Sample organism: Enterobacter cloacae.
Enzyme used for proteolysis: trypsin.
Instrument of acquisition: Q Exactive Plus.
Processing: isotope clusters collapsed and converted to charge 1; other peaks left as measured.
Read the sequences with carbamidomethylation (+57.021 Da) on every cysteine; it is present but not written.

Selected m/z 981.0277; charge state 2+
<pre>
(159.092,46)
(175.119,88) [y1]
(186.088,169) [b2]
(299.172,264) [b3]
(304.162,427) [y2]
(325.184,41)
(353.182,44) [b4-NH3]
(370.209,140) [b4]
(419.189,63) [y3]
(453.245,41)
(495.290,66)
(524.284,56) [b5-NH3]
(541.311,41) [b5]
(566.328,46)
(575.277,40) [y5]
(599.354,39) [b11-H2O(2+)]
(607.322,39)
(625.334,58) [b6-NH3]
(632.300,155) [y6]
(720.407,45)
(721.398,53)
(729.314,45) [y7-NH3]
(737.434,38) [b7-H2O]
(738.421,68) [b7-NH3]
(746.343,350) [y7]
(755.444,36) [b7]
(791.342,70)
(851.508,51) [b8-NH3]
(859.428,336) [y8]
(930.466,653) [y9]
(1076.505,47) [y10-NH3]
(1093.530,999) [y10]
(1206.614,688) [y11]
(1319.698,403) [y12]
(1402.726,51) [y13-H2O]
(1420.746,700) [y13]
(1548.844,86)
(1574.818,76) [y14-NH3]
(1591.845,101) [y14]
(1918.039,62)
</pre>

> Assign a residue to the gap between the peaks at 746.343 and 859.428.
A difference of 113.085 is observed; it matches leucine or isoleucine (L/I), residue mass 113.084.

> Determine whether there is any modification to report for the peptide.
Yes - carbamylation on K5.

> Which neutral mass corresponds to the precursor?
A neutral mass of 1960.041 Da follows from (m/z − 1.00728) × 2.

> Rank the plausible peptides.
1) ANLAK(+43.01)TLLYAINGGVDER - 90%

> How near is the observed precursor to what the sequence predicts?
Calculated m/z: 981.0262; error: +1.6 ppm.

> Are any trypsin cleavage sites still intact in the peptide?
No missed cleavages.